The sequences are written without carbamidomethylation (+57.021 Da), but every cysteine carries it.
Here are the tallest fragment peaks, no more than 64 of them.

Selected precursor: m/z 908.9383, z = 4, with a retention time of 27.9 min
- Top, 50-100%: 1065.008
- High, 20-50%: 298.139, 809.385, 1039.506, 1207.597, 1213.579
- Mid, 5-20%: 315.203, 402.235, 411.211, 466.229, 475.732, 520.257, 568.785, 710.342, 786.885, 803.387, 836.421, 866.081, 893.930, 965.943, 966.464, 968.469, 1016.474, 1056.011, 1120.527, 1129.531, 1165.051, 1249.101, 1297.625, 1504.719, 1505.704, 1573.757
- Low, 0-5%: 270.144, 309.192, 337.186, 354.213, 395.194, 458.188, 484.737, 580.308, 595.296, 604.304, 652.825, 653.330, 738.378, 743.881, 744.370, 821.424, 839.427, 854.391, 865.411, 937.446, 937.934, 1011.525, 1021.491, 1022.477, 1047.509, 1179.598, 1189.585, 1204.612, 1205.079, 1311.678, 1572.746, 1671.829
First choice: KGPAPESATEAPAPAEPTGSDVSSSGAEARPQAESPAK
Probability: 0.99
Molecular formula: C151H242N44O60
Calculated mass: 3631.7238 Da
Error: +0.1 ppm
Matched intensity: 90%
Bonds covered: 19 of 37
Protein match: Uncharacterized protein (TGGT1_289540, A0A125YZN8)
Taxon: Toxoplasma gondii
Measured neutral mass: 3631.724 Da
Residues whose order the peaks leave open: K1-A4, P5-E6, S7-A8, T18-G19, G26-E34, P36-K38
Peak identities:
y22++ 1065.01
b13 1207.60
b11 1039.51
APE internal 298.14
y25++ 1213.58
y25+++ 809.39
y22+++ 710.34
b10 968.47
b10-H2O++ 475.73
y22-H2O++ 1056.01
y27++ 1297.63
y17++ 836.42
y21++ 1016.47
b16 1504.72
y16++ 786.89
y23++ 1129.53
b12++ 568.79
PAPAE internal 466.23
b11++ 520.26
y23-H2O++ 1120.53
y3 315.20
y24++ 1165.05
y4 402.24
b9-H2O++ 411.21
y18++ 893.93
y16 isotope 1573.76
y26++ 1249.10
y16 1572.75
b11-H2O 1021.49
b9 839.43
b6 580.31
b8 738.38
b13-H2O 1189.59
y19++ 937.45
b9-H2O 821.42
b10++ 484.74
b14++ isotope 653.33
y25-NH3++ 1205.08
PAPE internal 395.19
b11-NH3 1022.48
a13 1179.60
PTGSD internal 458.19
b4 354.21
b4-NH3 337.19
y13 1311.68
b13++ 604.30
y17 1671.83
b13-H2O++ 595.30
b14++ 652.83
y27+++ 865.41

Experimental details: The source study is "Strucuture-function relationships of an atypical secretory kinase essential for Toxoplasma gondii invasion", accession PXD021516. Biological source: Toxoplasma gondii GT1. The protein sample was treated with trypsin for digestion. Spectra were acquired on Q Exactive Plus.